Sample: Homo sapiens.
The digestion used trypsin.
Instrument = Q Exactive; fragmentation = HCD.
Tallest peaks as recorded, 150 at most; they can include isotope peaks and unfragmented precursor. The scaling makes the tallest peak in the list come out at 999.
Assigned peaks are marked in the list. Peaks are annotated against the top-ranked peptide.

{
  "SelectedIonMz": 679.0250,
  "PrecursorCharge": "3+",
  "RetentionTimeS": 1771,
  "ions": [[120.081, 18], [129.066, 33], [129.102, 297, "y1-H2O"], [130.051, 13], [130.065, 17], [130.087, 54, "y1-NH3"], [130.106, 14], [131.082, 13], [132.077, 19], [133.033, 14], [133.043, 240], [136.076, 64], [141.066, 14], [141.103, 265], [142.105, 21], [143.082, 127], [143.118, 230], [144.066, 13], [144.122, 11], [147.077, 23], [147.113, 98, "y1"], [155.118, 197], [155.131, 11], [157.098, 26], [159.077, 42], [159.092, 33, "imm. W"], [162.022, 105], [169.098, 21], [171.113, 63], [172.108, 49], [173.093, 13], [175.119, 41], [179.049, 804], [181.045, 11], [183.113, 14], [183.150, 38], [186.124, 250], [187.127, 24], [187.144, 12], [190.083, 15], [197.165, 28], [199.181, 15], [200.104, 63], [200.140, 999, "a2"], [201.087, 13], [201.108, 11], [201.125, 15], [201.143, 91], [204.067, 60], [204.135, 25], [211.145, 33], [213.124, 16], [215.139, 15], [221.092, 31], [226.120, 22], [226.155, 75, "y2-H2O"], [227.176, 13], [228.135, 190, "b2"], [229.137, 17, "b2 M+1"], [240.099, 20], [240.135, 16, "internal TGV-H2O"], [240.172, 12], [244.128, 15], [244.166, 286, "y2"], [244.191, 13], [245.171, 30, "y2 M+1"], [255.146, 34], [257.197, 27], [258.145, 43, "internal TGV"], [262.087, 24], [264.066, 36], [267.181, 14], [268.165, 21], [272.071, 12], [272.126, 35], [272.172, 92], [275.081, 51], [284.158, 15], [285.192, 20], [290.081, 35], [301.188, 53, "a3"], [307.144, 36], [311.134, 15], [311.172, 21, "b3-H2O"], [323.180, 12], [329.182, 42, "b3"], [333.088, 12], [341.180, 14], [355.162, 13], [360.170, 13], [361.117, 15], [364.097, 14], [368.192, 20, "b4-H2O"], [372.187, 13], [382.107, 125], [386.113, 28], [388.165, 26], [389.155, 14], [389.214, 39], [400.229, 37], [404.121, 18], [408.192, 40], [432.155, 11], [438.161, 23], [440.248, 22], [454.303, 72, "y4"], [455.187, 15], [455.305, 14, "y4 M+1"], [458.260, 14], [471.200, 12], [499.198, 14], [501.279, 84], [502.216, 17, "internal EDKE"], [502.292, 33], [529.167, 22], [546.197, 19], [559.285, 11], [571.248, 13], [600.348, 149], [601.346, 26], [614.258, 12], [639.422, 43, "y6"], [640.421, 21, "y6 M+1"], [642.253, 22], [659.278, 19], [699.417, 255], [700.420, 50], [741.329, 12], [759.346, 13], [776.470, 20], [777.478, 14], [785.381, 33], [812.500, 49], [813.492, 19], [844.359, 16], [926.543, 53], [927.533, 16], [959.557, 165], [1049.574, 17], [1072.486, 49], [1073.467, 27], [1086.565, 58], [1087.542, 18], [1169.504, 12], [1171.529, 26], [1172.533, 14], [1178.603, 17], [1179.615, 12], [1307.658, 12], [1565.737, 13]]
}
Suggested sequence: [Carbamidomethyl]-GITGVEDKESWHGKPLPK (toss-up, 40%)
Precursor neutral mass: 2034.053 Da